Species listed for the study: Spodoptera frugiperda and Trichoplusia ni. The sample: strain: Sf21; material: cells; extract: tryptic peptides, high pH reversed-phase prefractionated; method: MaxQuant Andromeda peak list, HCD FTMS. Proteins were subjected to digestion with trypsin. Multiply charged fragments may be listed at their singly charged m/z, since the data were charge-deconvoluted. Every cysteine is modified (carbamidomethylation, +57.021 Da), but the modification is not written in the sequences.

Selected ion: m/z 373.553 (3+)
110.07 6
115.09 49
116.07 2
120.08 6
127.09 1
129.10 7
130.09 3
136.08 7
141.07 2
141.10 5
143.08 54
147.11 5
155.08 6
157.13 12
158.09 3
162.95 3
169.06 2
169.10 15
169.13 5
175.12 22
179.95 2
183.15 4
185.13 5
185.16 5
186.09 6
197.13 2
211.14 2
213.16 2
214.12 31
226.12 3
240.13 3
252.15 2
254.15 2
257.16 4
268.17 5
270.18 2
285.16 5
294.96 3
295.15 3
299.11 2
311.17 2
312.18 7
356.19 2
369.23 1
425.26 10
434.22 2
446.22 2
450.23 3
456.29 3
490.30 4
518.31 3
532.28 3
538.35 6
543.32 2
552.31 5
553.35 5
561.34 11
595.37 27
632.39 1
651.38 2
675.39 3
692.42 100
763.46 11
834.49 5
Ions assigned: 175.12 is y1+, 312.18 is y2+, 425.26 is y3+, 538.35 is y4+, 595.37 is y5+, 692.42 is y6+, 763.46 is y7+, 834.49 is y8+, 143.08 is b2+, 214.12 is b3+, 285.16 is b4+, 356.19 is b5+, 158.09 is y1-NH3+, 295.15 is y2-NH3+, 675.39 is y6-NH3+, 115.09 is a2+, 257.16 is a4+, 127.09 is internal PG-CO, 141.10 is internal AP-CO, 155.08 is internal PG, 169.10 is internal AP, 226.12 is internal APG, 240.13 is internal AAP, 268.17 is internal PGL, 311.17 is internal AAAP, 518.31 is internal PGLLH, 110.07 is immonium H
Assignment: AAAAAAPGLLHR - 99%
Mods: none | Matched intensity: 74% | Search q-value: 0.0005 | Neutral mass: 1117.637 Da